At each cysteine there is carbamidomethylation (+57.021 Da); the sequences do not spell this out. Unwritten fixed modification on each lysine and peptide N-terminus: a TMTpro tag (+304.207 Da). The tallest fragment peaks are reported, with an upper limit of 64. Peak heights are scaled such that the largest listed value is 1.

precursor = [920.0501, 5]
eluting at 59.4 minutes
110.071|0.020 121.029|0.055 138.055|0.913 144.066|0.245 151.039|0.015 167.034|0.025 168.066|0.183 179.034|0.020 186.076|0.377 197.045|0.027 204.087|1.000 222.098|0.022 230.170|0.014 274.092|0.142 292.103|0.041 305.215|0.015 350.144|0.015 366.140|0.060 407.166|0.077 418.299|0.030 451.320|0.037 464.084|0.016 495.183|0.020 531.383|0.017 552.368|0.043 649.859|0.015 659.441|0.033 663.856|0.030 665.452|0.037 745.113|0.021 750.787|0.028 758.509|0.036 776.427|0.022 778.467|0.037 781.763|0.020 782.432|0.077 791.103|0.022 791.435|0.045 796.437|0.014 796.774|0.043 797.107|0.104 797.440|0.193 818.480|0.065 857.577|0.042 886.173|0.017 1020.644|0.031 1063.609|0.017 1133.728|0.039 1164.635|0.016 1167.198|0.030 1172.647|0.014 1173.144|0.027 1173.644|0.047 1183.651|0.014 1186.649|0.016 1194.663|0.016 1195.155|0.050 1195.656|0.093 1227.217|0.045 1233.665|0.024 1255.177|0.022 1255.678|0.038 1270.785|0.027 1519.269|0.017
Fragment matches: y1 +K = 451.320 | y2 +T = 552.368 | y3 +I = 665.452 | b1 +L = 418.299 | b2 +L = 531.383 | b3 +Q = 659.441 | b4 +V = 758.509 | b5 +V = 857.577 | b6 +Y = 1020.644 | b7 +L = 1133.728 | b8 +H = 1270.785 | oxonium HexNAc fragment = 138.055 | oxonium HexNAc fragment = 144.066 | oxonium HexNAc-2H2O = 168.066 | oxonium HexNAc-H2O = 186.076 | oxonium HexNAc = 204.087 | oxonium HexHexNAc = 366.140 | Y0^3 = 750.787 | Y1^3 = 818.480 | Y2^3 = 886.173 | Y1^2 = 1227.217 | imm(H) = 110.071 | cleaved tag = 305.215
Call: LLQVVYLHSNNITK plus an N-glycan near 2346 Da; its composition is open
Chance of being right: 0.90
Competing matches: none found

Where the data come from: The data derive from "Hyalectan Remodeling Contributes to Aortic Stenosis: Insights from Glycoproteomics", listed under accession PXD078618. The analysed material came from Homo sapiens. Glycoproteomic profiling of human aortic valve leaflets to study extracellular matrix and proteoglycan (hyalectan) remodeling in calcific aortic valve disease. Control valves from transplant donors were compared with noncalcified and calcified regions of diseased valves, multiplexed by TMTpro labelling with a pooled reference channel. Cleavage enzyme: trypsin. Instrument used: Orbitrap Ascend. Fragmentation used: HCD.